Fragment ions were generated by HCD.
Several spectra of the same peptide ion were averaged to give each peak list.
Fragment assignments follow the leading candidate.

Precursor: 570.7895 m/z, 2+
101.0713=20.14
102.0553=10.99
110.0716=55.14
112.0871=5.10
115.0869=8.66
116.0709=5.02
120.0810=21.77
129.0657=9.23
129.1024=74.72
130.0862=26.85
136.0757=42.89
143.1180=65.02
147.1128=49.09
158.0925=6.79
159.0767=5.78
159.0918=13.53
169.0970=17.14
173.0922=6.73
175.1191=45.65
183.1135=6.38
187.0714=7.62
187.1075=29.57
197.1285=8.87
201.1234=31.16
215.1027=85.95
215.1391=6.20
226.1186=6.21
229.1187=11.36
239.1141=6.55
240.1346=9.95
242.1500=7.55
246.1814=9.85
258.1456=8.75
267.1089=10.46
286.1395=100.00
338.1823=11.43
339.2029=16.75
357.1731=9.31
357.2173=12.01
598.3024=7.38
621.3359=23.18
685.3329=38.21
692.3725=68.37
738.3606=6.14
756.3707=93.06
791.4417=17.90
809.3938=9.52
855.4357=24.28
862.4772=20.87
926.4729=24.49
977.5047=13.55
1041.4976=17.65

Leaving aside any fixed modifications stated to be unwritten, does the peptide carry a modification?
Yep: oxidation on M7.

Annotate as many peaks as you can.
112.0871 = imm(R-NH3); 136.0757 = imm(Y); 158.0925 = y1-NH3; 159.0767 = int(AS); 175.1191 = y1; 187.0714 = int(DA); 187.1075 = a2; 215.1027 = b2; 242.1500 = int(AVA); 258.1456 = a3; 286.1395 = b3; 338.1823 = y2; 357.1731 = int(DAVA); 598.3024 = y4; 621.3359 = y5-CH4SO; 685.3329 = y5; 692.3725 = y6-CH4SO; 738.3606 = y6-H2O; 756.3707 = y6; 791.4417 = y7-CH4SO; 855.4357 = y7; 862.4772 = y8-CH4SO; 926.4729 = y8; 977.5047 = y9-CH4SO; 1041.4976 = y9

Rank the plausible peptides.
VDAVASM[Oxidation]IYR (99%)

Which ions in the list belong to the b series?
b2 and b3.